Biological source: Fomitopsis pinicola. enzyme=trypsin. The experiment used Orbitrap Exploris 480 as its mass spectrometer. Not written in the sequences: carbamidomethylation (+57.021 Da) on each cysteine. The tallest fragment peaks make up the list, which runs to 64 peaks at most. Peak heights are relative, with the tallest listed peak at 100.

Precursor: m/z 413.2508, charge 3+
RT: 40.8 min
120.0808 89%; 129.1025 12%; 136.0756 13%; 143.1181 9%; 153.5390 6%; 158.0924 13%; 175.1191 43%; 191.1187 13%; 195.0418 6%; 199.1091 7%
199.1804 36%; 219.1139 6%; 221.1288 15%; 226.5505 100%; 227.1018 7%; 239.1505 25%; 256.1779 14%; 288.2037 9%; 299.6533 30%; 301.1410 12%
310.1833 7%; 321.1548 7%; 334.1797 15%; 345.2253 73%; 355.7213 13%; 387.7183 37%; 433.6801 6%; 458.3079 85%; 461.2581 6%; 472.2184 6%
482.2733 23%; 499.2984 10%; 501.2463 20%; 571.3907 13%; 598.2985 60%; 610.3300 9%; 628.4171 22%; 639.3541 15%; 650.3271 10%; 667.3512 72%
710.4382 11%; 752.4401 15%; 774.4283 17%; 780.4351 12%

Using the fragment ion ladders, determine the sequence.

The precursor ion at m/z 413.2508 carries charge 3+, so its neutral mass is 1236.731 Da.

Start at 19.018 (water plus a proton) and follow the y series from the C-terminus:
y1 175.1191: +156.1013 = R
y2 288.2037: +113.0846 = L/I
y3 345.2253: +57.0216 = G
y4 458.3079: +113.0826 = L/I
y5 571.3907: +113.0828 = L/I
y6 628.4171: +57.0264 = G
MH+ minus the last y ion: 609.32 = a gap that this step does not resolve

b series, read from the N-terminus, starting from a proton (1.007):
b2 256.1779: +255.1706 = tentatively R + V, order unknown
b4 482.2733: +226.0954 = tentatively E + P, order unknown
b5 610.3300: +128.0567 = Q
b6 667.3512: +57.0212 = G
b7 780.4351: +113.0839 = L/I

Partial sequence: <gap 255.1706><gap 226.0954>QGLLGLR. I and L are not distinguished.

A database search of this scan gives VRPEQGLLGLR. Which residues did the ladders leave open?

255.1706 = VR (calculated 255.170)
226.0954 = PE (calculated 226.095)
The whole peptide comes to 1236.730 Da, against 1236.731 measured.

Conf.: 99%
Interpreted peaks: b2-NH3²⁺ = 120.0808, y4 = 458.3079, y3 = 345.2253, b6 = 667.3512, y1 = 175.1191, b2-NH3 = 239.1505, b4 = 482.2733, y6 = 628.4171, b6²⁺ = 334.1797, a7 = 752.4401, a6 = 639.3541, b2 = 256.1779, y5 = 571.3907, y1-NH3 = 158.0924, b7 = 780.4351, b6-NH3 = 650.3271, b5 = 610.3300, y2 = 288.2037, int PE = 227.1018, int PE-CO = 199.1091